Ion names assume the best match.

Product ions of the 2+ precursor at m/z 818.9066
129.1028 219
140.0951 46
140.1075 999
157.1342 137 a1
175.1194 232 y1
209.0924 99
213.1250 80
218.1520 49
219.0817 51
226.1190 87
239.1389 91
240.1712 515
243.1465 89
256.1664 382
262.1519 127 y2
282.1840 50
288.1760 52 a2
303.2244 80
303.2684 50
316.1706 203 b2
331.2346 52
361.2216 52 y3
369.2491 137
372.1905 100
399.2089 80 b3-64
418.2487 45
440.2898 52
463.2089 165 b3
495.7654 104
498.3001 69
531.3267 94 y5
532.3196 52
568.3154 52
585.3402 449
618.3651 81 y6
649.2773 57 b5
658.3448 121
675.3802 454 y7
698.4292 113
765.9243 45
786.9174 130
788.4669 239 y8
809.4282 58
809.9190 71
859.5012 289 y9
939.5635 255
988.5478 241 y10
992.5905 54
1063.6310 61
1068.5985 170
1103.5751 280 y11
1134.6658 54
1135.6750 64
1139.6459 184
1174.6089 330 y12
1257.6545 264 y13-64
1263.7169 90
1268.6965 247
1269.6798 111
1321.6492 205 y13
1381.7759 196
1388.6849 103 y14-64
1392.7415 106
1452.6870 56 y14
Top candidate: K(prop)MM(ox)ADEALGSGLVSR
Match confidence: more likely than not
Runners-up: (prop)-KMM(ox)ADEALGSGLVSR, less likely
Protein match: Delta(3,5)-Delta(2,4)-dienoyl-CoA isomerase, mitochondrial (ECH1, Q13011); Observed mass: 1635.799 Da

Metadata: Sample source (organism): Homo sapiens. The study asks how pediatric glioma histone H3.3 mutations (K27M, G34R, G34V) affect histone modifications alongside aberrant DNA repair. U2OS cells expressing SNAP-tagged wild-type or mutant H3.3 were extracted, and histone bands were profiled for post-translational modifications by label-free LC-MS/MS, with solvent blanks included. Conditions of this sample: strain: U2OS; material: cells (histone gel bands from total extract). Enzyme: trypsin. Note that the data were acquired on Q Exactive HF with HCD fragmentation.